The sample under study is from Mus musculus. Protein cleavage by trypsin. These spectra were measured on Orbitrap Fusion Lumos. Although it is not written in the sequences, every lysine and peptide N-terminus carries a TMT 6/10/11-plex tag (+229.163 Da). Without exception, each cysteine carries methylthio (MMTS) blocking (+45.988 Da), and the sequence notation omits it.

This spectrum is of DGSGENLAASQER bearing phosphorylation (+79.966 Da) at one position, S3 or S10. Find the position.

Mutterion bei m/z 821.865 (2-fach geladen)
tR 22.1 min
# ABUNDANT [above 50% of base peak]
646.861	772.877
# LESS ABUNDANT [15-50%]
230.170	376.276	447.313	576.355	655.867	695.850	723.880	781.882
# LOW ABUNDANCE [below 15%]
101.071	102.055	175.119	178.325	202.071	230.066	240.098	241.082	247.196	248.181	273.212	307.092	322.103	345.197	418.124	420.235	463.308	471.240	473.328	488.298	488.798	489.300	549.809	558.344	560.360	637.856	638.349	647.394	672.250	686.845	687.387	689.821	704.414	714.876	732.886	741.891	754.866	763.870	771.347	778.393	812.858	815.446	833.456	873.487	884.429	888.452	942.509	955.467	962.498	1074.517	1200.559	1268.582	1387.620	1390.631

Compatible with y8 at 888.452 and y10 at 1074.517: S3. Not compatible: S10. Site assignment: S3 (DGS[Phospho]GENLAASQER).

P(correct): 99%
What each peak is:
immonium Q	101.071
immonium E	102.055
y1	175.119
cleaved tag	230.170
b1	345.197
b3-H3PO4	471.240
b6-H3PO4	771.347
precursor-H3PO4++	772.877
precursor-H2O++	812.858
b7-H3PO4	884.429
y8	888.452
b8-H3PO4	955.467
y10	1074.517
y12-H3PO4	1200.559